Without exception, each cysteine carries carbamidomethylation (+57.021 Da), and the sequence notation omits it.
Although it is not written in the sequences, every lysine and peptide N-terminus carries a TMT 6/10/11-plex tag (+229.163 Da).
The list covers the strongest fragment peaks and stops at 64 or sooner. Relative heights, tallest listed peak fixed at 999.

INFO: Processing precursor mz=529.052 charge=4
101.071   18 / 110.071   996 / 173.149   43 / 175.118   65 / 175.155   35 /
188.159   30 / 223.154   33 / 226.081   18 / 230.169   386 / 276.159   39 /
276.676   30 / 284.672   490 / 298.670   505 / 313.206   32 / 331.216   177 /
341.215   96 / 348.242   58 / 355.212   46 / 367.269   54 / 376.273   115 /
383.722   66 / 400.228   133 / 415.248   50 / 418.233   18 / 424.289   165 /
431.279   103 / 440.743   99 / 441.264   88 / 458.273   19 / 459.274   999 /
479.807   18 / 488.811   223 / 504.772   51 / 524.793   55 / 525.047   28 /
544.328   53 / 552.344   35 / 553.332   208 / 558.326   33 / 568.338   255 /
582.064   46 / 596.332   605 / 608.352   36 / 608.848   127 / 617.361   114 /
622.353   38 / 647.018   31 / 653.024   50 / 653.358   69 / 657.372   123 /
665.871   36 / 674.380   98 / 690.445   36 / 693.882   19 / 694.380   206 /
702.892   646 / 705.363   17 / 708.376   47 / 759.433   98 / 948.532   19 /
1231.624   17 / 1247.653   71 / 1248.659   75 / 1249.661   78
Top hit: TQHIGNQEENKK [0.99]
Modified residues: only the fixed ones | Formula: C82[13C]12H156N23[15N]3O28 | Theoretical neutral mass: 2112.1896 Da | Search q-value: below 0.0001
Annotation: 101.071 immonium Q | 110.071 immonium H | 230.169 intact tag | 298.670 b(3)^2 | 331.216 b(1) | 355.212 b(4)^2 | 367.269 y(2)^2 | 376.273 y(1) | 383.722 b(5)^2 | 424.289 y(3)^2 | 431.279 a(2) | 440.743 b(6)^2 | 441.264 b(2)-H2O | 459.274 b(2) | 479.807 y(4)-H2O^2 | 488.811 y(4)^2 | 504.772 b(7)^2 | 524.793 p-NH3^4 | 525.047 p-NH3^4 isotope | 544.328 y(5)-H2O^2 | 553.332 y(5)^2 | 568.338 a(3) | 596.332 b(3) | 608.352 y(6)-H2O^2 | 608.848 y(6)-NH3^2 | 617.361 y(6)^2 | 665.871 y(7)-NH3^2 | 674.380 y(7)^2 | 693.882 y(8)-H2O^2 | 694.380 y(8)-NH3^2 | 702.892 y(8)^2 | 759.433 y(9)^2

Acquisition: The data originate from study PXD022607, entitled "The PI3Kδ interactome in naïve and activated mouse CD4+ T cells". The sample material stems from Mus musculus. Conditions of this sample: material: CD4+ T cell blasts; extract: streptavidin affinity purification; mixed: p110δ-AviTag vs control pull-down, unstimulated vs TCR-stimulated. Proteolysis: trypsin. The mass spectrometer used was Q Exactive Plus, with HCD as the fragmentation method.